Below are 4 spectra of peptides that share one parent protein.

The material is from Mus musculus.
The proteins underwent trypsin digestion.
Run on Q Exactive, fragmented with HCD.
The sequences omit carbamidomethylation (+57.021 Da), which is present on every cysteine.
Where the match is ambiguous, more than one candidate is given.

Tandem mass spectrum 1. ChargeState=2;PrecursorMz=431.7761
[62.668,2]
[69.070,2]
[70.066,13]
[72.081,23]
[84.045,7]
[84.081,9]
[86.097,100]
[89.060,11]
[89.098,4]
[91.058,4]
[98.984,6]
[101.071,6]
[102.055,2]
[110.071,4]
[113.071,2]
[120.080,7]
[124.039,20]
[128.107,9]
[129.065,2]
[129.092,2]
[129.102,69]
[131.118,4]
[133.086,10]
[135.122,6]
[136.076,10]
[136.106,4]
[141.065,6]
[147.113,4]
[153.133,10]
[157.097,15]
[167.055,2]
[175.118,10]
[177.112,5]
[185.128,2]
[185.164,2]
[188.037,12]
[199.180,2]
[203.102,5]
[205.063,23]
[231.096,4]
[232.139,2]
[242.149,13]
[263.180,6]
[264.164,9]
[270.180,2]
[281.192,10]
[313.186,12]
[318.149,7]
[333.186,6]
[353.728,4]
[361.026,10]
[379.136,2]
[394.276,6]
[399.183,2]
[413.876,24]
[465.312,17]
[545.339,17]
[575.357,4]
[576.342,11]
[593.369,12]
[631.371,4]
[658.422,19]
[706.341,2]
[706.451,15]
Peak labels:
V immonium 72.08
Q-NH3 immonium 84.05
L/I immonium 86.10
Q immonium 101.07
a2 129.10
y1-H2O 135.12
y1-NH3 136.11
y1 153.13
b2 157.10
int. AI 185.13
int. IQ 242.15
y2-H2O 263.18
y2-NH3 264.16
b3 270.18
y2 281.19
int. IQA 313.19
y6 2+ 353.73
y3 394.28
y4 465.31
y5-NH3 576.34
y5 593.37
y6 706.45
Candidates:
1. GVIQAIQK[Label:13C(6)] (very high)

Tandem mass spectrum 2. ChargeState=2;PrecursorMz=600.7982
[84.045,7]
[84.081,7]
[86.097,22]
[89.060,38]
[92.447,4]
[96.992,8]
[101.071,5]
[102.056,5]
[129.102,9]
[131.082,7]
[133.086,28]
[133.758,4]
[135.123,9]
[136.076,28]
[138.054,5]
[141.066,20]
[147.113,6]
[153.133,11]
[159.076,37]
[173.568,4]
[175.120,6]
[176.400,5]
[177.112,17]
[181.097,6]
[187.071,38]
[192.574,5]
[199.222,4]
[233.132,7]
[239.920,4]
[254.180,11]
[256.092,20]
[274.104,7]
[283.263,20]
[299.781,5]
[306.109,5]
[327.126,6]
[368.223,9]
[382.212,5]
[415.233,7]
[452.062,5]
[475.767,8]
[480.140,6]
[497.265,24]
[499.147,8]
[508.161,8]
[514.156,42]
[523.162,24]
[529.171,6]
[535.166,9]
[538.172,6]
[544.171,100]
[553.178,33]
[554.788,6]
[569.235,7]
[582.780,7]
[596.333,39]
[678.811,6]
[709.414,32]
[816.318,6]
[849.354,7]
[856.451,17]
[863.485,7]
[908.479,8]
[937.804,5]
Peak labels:
E-H2O immonium 84.05
L/I immonium 86.10
E immonium 102.06
y1-H2O 135.12
y1 153.13
a2 159.08
b2 187.07
y2 254.18
b3-H2O 256.09
b3 274.10
int. SAM[Oxidation] 306.11
b4-H2O 327.13
y3 368.22
y4 497.27
y5 596.33
y6 709.41
y7 856.45
y8-CH4SO 863.49
Candidates:
1. GESAM[Oxidation]LVENTK[Label:13C(6)] (very high)

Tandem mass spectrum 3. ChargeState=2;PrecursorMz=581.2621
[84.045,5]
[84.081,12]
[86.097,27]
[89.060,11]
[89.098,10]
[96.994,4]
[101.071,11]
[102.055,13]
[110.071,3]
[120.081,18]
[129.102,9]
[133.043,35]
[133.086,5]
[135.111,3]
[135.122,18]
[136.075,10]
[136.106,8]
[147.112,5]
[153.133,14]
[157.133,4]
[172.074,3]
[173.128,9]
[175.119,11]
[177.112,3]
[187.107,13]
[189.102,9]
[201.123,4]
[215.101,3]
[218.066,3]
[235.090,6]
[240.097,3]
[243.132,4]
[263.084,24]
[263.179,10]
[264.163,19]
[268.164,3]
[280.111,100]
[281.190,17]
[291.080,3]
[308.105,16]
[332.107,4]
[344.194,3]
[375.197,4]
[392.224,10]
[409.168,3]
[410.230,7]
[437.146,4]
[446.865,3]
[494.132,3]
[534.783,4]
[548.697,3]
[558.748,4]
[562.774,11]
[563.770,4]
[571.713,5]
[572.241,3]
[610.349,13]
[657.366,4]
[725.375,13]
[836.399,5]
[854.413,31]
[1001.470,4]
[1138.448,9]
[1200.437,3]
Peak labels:
E-H2O immonium 84.05
L/I immonium 86.10
Q immonium 101.07
E immonium 102.06
F immonium 120.08
a1 133.04
y1-H2O 135.12
y1-NH3 136.11
y1 153.13
int. SL-CO 173.13
int. SL 201.12
int. LE 243.13
y2-H2O 263.18
y2-NH3 264.16
a2 280.11
y2 281.19
b2 308.11
int. EDS 332.11
y3-H2O 392.22
y3 410.23
b3 437.15
y5 610.35
y6 725.38
y7-H2O 836.40
y7 854.41
y8 1001.47
Candidates:
1. CFEDSLEQK[Label:13C(6)] (very high)

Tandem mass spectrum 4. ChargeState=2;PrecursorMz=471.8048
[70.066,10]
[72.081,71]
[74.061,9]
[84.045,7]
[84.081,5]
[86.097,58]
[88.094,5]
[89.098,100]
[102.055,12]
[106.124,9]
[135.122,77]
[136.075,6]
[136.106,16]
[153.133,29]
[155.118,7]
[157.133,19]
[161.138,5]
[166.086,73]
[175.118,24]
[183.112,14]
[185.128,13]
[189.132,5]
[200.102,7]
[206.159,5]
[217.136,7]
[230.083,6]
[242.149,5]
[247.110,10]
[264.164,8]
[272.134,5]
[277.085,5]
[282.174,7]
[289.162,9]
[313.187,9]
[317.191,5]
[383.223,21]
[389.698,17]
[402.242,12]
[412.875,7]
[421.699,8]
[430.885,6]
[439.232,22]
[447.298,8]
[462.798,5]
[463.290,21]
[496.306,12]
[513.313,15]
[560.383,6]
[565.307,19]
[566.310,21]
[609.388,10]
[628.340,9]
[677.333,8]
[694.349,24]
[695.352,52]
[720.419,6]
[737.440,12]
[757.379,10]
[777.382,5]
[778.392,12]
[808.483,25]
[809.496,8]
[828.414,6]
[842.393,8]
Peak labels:
T immonium 74.06
E-H2O immonium 84.05
L/I immonium 86.10
E immonium 102.06
y1-H2O 135.12
y1-NH3 136.11
y1 153.13
b2-NH3 189.13
b2 206.16
y2-H2O 264.16
y2 282.17
int. AQI 313.19
b3-NH3 317.19
y3 383.22
b4 447.30
precursor-H2O 2+ 462.80
precursor-NH3 2+ 463.29
y4 496.31
b5 560.38
y5 609.39
y6-NH3 720.42
y6 737.44
y7 808.48
Candidates:
1. K[Label:13C(6)]AQIITEK[Label:13C(6)] (very high)

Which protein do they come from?
Reticulon-4 (Rtn4, Q99P72).

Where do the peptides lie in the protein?
GESAMLVENTK (294-304), CFEDSLEQK (404-412), KAQIITEK (480-487), GVIQAIQK (1029-1036).

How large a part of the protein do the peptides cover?
36 of 1162 amino acid residues (3%).